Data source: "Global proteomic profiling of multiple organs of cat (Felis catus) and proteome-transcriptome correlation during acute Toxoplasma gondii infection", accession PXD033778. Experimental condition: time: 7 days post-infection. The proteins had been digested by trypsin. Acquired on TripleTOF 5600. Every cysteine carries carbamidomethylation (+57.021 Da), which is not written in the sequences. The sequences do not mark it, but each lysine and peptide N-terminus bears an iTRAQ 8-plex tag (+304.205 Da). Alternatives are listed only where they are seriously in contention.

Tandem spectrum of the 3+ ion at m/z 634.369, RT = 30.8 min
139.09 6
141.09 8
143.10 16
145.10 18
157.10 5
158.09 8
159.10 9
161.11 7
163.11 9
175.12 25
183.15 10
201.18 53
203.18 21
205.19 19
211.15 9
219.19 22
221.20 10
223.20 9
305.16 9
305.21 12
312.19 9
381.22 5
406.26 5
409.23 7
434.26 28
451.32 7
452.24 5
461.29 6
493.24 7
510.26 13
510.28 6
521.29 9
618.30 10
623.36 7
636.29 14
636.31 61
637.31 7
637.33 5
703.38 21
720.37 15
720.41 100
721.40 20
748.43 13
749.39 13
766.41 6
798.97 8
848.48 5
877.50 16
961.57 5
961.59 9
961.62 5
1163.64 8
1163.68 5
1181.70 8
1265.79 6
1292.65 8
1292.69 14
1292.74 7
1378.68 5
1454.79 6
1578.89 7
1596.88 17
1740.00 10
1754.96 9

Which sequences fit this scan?
ESDIKPLTSFR, high

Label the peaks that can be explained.
158.09 y1-NH3, 175.12 y1, 305.16 y2-NH3, 305.21 intact tag, 312.19 int. PLT, 406.26 a1, 434.26 b1, 493.24 y4-NH3, 510.26 y4, 521.29 b2, 618.30 b3-H2O, 636.31 b3, 703.38 y6-NH3, 720.41 y6, 749.39 b4, 1163.68 b5-H2O, 1181.70 b5, 1265.79 y8